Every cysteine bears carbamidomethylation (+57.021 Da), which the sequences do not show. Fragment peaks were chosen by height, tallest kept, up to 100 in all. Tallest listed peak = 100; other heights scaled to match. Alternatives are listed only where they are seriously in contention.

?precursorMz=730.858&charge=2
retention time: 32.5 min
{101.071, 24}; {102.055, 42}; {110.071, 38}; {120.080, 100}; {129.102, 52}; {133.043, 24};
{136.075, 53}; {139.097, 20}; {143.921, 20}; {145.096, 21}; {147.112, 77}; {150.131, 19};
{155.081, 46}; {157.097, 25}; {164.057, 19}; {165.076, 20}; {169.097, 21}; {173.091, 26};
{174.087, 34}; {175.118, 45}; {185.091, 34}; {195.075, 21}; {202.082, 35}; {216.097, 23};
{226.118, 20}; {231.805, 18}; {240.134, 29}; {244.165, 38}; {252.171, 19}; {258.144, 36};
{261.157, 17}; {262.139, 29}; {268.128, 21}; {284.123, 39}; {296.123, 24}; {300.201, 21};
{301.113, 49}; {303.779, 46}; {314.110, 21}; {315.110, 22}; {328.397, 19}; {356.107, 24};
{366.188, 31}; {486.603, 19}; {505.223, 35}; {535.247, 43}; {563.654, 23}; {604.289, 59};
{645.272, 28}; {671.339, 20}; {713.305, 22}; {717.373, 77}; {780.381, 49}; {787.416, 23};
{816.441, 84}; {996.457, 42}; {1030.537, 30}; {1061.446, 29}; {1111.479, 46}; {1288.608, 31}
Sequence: ATEEDVVIVNEDK
Match confidence: 99%
PTMs: none; Matched intensity: 32%; Cleavages seen: 8 of 12
What each peak is: 102.055 [immonium E]; 129.102 [y1-H2O]; 145.096 [a2]; 147.112 [y1]; 155.081 [b2-H2O]; 173.091 [b2]; 262.139 [y2]; 284.123 [b3-H2O]; 505.223 [y4]; 604.289 [y5]; 645.272 [b6]; 717.373 [y6]; 816.441 [y7]; 1030.537 [y9]

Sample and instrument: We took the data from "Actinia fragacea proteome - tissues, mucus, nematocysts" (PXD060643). The sample was sourced from Actinia fragacea. Experimental condition: extract: SDT buffer protein extract, trypsin digest. Digested with trypsin. Mass spectrometer Q Exactive HF, fragmentation HCD.